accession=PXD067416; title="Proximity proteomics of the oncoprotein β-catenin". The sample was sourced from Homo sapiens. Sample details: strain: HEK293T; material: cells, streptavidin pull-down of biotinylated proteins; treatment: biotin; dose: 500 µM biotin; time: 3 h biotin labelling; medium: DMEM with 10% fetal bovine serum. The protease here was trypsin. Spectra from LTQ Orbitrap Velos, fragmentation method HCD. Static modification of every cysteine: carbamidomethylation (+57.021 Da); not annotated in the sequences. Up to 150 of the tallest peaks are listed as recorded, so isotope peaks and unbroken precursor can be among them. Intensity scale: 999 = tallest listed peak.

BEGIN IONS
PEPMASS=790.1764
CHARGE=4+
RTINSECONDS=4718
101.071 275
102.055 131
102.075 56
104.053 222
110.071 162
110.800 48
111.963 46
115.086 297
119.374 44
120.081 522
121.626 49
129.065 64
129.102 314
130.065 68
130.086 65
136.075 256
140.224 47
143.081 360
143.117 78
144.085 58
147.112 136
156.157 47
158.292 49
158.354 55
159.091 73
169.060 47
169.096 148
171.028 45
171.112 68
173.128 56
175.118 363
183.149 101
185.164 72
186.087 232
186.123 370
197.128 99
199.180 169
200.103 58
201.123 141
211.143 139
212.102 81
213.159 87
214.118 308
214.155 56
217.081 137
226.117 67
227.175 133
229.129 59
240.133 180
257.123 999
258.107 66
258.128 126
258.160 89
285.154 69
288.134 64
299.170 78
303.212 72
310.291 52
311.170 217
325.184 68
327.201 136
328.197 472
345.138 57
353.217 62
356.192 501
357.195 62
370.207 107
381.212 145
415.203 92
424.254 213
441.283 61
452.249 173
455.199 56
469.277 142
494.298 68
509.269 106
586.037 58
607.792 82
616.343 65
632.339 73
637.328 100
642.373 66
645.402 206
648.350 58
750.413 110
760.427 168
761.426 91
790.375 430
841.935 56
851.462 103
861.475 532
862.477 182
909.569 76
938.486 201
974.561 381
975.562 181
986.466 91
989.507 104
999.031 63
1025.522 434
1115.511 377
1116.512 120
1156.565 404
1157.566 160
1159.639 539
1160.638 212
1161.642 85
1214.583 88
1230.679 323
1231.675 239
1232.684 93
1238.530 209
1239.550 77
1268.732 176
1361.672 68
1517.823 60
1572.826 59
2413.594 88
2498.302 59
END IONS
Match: AANVLLSEQGDVKLADFGVAGQLTDTQIKR, fairly confident, 90%
Calculated monoisotopic mass: 3156.6779 Da | Precursor mass error: -0.4 ppm | Explained intensity: 46% | Neutral mass: 3156.676 Da | Residues the ladder does not order: L6-V19, G21-Q22, T26-I28
Peak annotations:
175.118  y(1)
303.212  y(2)
645.402  y(5)
760.427  y(6)
861.475  y(7)
974.561  y(8)
1159.639  y(10)
1230.679  y(11)
143.081  b(2)
257.123  b(3)
356.192  b(4)
469.277  b(5)
452.249  b(5)-NH3
115.086  a(2)
229.129  a(3)
328.197  a(4)
441.283  a(5)
285.154  int(ANV)
299.170  int(GQL)
327.201  int(NVL)
345.138  int(SEQ)
370.207  int(AGQL)
101.071  immonium Q
102.055  immonium E
120.081  immonium F
102.075  immonium Q iso1
144.085  b(2) iso1
258.128  b(3) iso1
357.195  b(4) iso1
761.426  y(6) iso1
862.477  y(7) iso1
975.562  y(8) iso1
1160.638  y(10) iso1
1161.642  y(10) iso2
1231.675  y(11) iso1
1232.684  y(11) iso2
Probably co-isolated: QRFPLGGDDEVMSSTLQQFSK, charge 3, m/z 790.72; its peaks: y(1) 147.112, y(3) 381.212, y(4) 509.269, y(5) 637.328, b(5) 642.373, y(6) 750.413, y(7) 851.462, y(8) 938.486, b(9) 986.466, y(9) 1025.522, b(10) 1115.511, y(10) 1156.565, b(11) 1214.583